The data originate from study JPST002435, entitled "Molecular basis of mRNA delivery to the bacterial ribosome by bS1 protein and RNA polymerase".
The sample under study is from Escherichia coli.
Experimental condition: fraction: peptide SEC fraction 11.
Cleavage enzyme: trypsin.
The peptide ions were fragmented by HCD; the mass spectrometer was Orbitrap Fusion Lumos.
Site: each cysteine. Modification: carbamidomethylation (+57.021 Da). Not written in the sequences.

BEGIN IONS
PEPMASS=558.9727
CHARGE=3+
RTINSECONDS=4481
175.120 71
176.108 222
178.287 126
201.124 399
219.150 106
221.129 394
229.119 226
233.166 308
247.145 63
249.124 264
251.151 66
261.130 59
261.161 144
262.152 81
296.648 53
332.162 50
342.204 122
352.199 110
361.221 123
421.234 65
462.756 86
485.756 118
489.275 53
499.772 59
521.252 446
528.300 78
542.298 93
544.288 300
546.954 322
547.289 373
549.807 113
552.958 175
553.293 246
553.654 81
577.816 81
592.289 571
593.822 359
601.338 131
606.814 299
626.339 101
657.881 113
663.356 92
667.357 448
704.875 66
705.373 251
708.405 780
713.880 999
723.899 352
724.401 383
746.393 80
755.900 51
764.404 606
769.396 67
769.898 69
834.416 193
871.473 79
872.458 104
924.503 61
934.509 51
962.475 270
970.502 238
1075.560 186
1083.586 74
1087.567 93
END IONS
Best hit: DILFVYGQIHNTVR
ID confidence: confident
Mods: none
Precursor mass error: +4.4 ppm
Bond coverage: 8 of 13
Fragment ions: 175.120 is y1 | 201.124 is a2 | 229.119 is b2 | 342.204 is b3 | 462.756 is y8++ | 489.275 is b4 | 544.288 is y9++ | 553.293 is precursor-NH3+++ | 593.822 is b10++ | 626.339 is y5 | 667.357 is y11++ | 723.899 is y12++ | 724.401 is y12++ isotope | 924.503 is y8 | 1087.567 is y9
Another precursor seems to contribute: FTTIHIQELACVSR, charge 3, m/z 558.96; its peaks: 249.124 is b2 | 262.152 is y2 | 361.221 is y3 | 521.252 is y4 | 592.289 is y5 | 705.373 is y6 | 834.416 is y7 | 962.475 is y8 | 970.502 is b8 | 1075.560 is y9 | 1083.586 is b9